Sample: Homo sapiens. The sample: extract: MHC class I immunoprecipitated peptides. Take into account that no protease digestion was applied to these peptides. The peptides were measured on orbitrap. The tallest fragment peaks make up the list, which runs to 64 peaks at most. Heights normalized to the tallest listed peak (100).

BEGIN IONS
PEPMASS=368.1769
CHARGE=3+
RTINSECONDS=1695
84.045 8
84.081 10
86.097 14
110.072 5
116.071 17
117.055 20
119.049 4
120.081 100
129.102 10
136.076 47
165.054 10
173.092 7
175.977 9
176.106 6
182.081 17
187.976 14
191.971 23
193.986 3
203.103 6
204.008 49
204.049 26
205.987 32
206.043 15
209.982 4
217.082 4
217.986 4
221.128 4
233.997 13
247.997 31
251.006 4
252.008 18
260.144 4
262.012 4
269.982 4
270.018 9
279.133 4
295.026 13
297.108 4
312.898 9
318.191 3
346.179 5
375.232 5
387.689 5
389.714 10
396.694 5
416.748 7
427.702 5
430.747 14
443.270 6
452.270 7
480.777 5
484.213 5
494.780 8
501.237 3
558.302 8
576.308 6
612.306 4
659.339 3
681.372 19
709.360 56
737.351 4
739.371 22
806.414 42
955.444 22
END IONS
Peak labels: [(84.081, "imm. K-NH3"), (120.081, "imm. F"), (136.076, "imm. Y"), (182.081, "y1+"), (221.128, "a2+"), (297.108, "y2+"), (427.702, "y7++"), (443.270, "internal-ARSK"), (739.371, "y6+"), (806.414, "b7+"), (955.444, "y8+")]
Best candidate: FTDARSKDY [very strong, 98%]
Mods: none | Calculated mass: 1101.5091 Da | Precursor error: -0.2 ppm | Share of listed intensity explained: 32% | Bonds covered: 5 of 8 | Protein match: Hemicentin-1 (HMCN1, Q96RW7) | Location: 142-150 | Taxon: Homo sapiens